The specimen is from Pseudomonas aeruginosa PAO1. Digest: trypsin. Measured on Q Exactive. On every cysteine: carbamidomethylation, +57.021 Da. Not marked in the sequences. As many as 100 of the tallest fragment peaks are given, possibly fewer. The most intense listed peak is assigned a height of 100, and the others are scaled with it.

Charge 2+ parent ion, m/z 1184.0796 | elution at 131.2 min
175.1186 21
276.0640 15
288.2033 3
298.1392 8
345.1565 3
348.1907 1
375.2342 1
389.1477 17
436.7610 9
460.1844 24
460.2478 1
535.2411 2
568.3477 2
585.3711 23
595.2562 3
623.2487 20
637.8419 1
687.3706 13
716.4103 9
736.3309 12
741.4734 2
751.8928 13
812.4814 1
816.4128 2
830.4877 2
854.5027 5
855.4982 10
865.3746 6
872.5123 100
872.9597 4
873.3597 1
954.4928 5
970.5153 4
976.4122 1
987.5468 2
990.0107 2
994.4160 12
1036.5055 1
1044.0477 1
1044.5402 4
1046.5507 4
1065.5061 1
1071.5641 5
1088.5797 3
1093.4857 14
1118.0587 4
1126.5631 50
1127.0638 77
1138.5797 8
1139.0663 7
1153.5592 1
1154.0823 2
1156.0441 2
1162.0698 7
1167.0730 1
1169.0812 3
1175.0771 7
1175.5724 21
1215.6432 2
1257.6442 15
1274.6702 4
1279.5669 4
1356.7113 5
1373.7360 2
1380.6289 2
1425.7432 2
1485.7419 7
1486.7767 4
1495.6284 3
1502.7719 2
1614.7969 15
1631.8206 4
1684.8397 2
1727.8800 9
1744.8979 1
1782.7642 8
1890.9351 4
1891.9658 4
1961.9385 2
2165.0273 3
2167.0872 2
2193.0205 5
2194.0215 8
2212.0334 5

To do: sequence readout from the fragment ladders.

Since the precursor at m/z 1184.0796 has charge 2+, its neutral mass is 2366.145 Da.

y ladder, read from the C-terminal end, beginning with water plus a proton (19.018):
y1 175.1186: +156.1008 = R
y2 288.2033: +113.0847 = L/I
y3 375.2342: +87.0309 = S
y5 585.3711: +210.1369 = a gap that fits L/I + P (order open)
y6 741.4734: +156.1023 = R
y7 872.5123: +131.0389 = M
y8 987.5468: +115.0345 = D
y9 1088.5797: +101.0329 = T
y10 1274.6702: +186.0905 = W
y11 1373.7360: +99.0658 = V
y12 1502.7719: +129.0359 = E
y13 1631.8206: +129.0487 = E
y14 1744.8979: +113.0773 = L/I
MH+ - last y ion: 622.25 = a gap of unknown composition

b ions: N-terminus first, starting mass one proton (1.007):
b2 276.0640: +275.0567 = a gap that fits C(+57.02) + D (order open)
b3 389.1477: +113.0837 = L/I
b4 460.1844: +71.0367 = A
b5 623.2487: +163.0643 = Y
b6 736.3309: +113.0822 = L/I
b7 865.3746: +129.0437 = E
b8 994.4160: +129.0414 = E
b9 1093.4857: +99.0697 = V
b10 1279.5669: +186.0812 = W
b11 1380.6289: +101.0620 = T

What the steps support is (275.0567 Da)LAYLEEVWTDMR(210.1369 Da)SLR; they leave the rest open. Leu and Ile weigh the same, so both are written L.

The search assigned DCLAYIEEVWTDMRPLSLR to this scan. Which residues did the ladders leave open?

275.0567 Da is DC[+57.0215], whose residues add up to 275.058.
210.1369 Da is PL, whose residues add up to 210.137.
Peptide mass: 2366.140 Da (calculated).

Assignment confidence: 0.99
Peak identities:
y1	175.12
b2	276.06
y2	288.20
internal CLA	345.16
internal LAY	348.19
y3	375.23
b3	389.15
b4	460.18
internal YIEE	535.24
y5-NH3	568.35
y5	585.37
a5	595.26
b5	623.25
y10 2+	637.84
y11 2+	687.37
b6	736.33
y6	741.47
y12 2+	751.89
y13 2+	816.41
y7-H2O	854.50
b7	865.37
y7	872.51
y14 2+	872.96
y15 2+	954.49
y8-NH3	970.52
b8-H2O	976.41
y8	987.55
y16 2+	990.01
b8	994.42
y17 2+	1046.55
y9-NH3	1071.56
y9	1088.58
b9	1093.49
y18-NH3 2+	1118.06
y18 2+	1126.56
y18 2+ isotope	1127.06
prec-H2O 2+	1175.08
prec-NH3 2+	1175.57
y10-NH3	1257.64
y10	1274.67
b10	1279.57
y11-NH3	1356.71
y11	1373.74
b11	1380.63
y12-NH3	1485.74
b12	1495.63
y12	1502.77
y13-NH3	1614.80
y13	1631.82
y14-NH3	1727.88
y14	1744.90
b14	1782.76
y15-NH3	1890.94
a18	2165.03
b18	2193.02
b18 isotope	2194.02